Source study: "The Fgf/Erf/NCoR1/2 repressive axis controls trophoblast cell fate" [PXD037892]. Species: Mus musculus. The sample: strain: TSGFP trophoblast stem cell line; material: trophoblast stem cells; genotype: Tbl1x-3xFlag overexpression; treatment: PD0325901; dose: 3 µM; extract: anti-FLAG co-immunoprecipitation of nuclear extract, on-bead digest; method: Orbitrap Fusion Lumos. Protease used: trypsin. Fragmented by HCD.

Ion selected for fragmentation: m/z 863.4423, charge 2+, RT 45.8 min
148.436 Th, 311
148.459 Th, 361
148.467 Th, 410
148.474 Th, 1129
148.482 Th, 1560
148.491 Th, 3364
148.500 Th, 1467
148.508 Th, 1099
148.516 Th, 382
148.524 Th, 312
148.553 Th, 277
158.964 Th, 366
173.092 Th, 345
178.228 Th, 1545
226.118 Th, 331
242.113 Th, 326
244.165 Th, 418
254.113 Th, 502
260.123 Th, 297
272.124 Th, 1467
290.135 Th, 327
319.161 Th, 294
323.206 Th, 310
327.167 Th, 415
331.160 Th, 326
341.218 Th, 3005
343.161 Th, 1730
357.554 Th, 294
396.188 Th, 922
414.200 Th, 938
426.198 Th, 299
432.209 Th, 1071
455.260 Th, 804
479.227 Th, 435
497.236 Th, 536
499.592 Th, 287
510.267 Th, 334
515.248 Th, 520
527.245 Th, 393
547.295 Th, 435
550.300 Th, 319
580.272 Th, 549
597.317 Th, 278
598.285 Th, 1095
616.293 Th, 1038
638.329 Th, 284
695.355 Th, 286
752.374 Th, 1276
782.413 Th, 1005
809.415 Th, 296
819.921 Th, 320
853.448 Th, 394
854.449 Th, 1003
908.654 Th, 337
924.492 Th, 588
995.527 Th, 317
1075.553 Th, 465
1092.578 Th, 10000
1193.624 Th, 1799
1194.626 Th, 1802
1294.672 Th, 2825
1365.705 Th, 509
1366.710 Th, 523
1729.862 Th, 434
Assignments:
1092.578 → y11
341.218 → y3
1294.672 → y13
1194.626 → y12 isotope
1193.624 → y12
343.161 → b4-H2O
272.124 → b3-H2O
432.209 → b5
616.293 → b7-H2O
782.413 → y7
414.200 → b5-H2O
455.260 → y4
924.492 → y9
1366.710 → y14 isotope
515.248 → b6-H2O
1365.705 → y14
1075.553 → y11-NH3
244.165 → y2
853.448 → y8
173.092 → int. TA
510.267 → int. PAAAAQ
290.135 → b3
331.160 → int. STAA
242.113 → int. STA-H2O
995.527 → y10
323.206 → y3-H2O
260.123 → int. STA
597.317 → y12++
Suggested sequence: TSTAATTPAAAAQQNPPK
Match confidence: 0.99
Modified residues: none
Calculated mass: 1724.8693 Da
Backbone bonds with an ion: 12 of 17
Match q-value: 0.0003
Protein match: F-box-like/WD repeat-containing protein TBL1X (Tbl1x, Q9QXE7)
Location: 122-139
Species: Mus musculus